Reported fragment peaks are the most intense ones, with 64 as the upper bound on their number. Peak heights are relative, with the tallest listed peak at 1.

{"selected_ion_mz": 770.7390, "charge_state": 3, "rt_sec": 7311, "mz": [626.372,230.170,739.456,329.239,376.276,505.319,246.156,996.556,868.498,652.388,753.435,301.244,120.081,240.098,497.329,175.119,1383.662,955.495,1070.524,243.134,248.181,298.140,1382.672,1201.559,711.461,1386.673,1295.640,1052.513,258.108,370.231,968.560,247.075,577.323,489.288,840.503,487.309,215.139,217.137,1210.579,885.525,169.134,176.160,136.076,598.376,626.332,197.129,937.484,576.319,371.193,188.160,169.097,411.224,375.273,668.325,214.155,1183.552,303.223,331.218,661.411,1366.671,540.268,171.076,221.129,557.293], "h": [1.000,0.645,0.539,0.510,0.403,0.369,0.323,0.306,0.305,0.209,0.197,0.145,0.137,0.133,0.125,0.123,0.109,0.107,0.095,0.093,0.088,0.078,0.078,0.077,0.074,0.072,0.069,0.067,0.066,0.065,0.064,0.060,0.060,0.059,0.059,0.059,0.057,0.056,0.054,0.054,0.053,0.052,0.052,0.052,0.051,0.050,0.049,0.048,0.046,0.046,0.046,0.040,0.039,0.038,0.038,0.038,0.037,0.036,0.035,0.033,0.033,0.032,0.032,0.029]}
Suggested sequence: [TMT6plex]-VPAELEQIMDSDTFEK[TMT6plex]
Confidence in the match: confident
Modifications: a TMT 6/10/11-plex tag on the N-terminus and a TMT 6/10/11-plex tag on K16
Calculated mass: 2309.1867 Da
Mass error: +3.7 ppm
Intensity explained: 77%
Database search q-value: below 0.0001
Protein: CAAX prenyl protease 1 homolog (Zmpste24, Q80W54)
Species: Mus musculus
Neutral mass: 2309.195 Da
Fragment annotation: {"imm(F)": 120.08, "int(PA)": 169.10, "int(EL-CO)": 215.14, "cleaved tag": 230.17, "int(EQ-H2O)": 240.10, "int(EL)": 243.13, "int(MD)": 247.08, "int(EQ)": 258.11, "int(PAE)": 298.14, "a1": 301.24, "b1": 329.24, "int(LEQ)": 371.19, "y1": 376.28, "int(PAEL)": 411.22, "y2-H2O": 487.31, "b3": 497.33, "y2": 505.32, "int(PAELE)": 540.27, "a4": 598.38, "b4": 626.37, "y3": 652.39, "int(PAELEQ)": 668.33, "a5": 711.46, "b5": 739.46, "y4": 753.44, "a6": 840.50, "b6": 868.50, "y6-H2O": 937.48, "y6": 955.50, "a7": 968.56, "b7": 996.56, "y7-H2O": 1052.51, "y7": 1070.52, "y8-H2O": 1183.55, "y8": 1201.56}

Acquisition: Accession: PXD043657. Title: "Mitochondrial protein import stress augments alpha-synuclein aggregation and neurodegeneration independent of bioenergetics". This sample is of Mus musculus origin. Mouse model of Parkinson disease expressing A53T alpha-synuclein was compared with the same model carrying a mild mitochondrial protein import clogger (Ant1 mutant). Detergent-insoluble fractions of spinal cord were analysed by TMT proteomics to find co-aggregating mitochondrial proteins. Sample details: material: spinal cord, Triton X-100 insoluble fraction; extract: 0.5% Triton X-100 insoluble fraction. The peptides result from digestion with trypsin. Note that the instrument was Orbitrap Fusion Lumos.